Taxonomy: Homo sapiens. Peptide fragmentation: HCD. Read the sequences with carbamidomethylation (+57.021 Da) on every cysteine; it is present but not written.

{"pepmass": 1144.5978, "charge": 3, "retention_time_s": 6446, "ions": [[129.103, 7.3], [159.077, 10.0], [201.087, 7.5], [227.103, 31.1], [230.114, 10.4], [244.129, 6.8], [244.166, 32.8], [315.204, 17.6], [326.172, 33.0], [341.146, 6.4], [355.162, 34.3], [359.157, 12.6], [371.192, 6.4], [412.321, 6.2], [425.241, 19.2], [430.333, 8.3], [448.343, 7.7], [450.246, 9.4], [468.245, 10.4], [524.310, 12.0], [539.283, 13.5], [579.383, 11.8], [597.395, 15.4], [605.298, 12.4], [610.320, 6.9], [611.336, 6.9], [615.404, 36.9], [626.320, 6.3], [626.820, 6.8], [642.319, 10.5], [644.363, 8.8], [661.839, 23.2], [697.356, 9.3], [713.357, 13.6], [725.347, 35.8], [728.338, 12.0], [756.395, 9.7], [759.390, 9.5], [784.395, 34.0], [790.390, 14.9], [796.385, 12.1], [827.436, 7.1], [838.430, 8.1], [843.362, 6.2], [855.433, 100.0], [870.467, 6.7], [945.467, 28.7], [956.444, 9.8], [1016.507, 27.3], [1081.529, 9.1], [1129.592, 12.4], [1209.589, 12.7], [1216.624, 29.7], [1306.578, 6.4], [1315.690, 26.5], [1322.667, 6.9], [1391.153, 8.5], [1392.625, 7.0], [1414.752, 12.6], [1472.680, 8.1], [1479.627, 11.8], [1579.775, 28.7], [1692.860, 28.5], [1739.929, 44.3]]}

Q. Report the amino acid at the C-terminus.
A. Lysine (K).

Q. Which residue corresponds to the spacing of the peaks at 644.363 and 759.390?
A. Subtraction gives 115.027, which matches the residue mass of aspartate (D) (115.027).

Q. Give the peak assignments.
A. y2+ +PK = 244.166, y3+ +A = 315.204, y6+ +ESL = 644.363, y7+ +D = 759.390, y8+ +W = 945.467, y9+ +A = 1016.507, y10+ +L = 1129.592, y11+ +S = 1216.624, y12+ +V = 1315.690, y13+ +V = 1414.752, y16+ +PEV = 1739.929, y16++ = 870.467, b6+ = 642.319, b7+ +A = 713.357, b8+ +A = 784.395, b9+ +A = 855.433, b11+ +PE = 1081.529, b12+ +Q = 1209.589, b12++ = 605.298, b13+ +I = 1322.667, b13++ = 661.839, b14++ +A = 697.356, b16+ +AD = 1579.775, b16++ = 790.390, b17+ +I = 1692.860, y1-H2O+ = 129.103, y7-H2O++ = 371.192, a9+ = 827.436, internal PE = 227.103, internal DIP = 326.172, internal PEQ = 355.162, internal PEVV = 425.241, internal PEQI = 468.245, internal PEVVV = 524.310, internal PEQIA = 539.283, internal PEQIAA = 610.320

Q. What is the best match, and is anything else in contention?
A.
  ARADEVAAAPEQIAADIPEVVVSLAWDESLAPK: confident, 99%

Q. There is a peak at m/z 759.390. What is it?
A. The ion y7+ accounts for m/z 759.390: the last 7 residues (DESLAPK), charge 1+.

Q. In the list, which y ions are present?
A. y2, y3, y6, y7, y8, y9, y10, y11, y12, y13 and y16.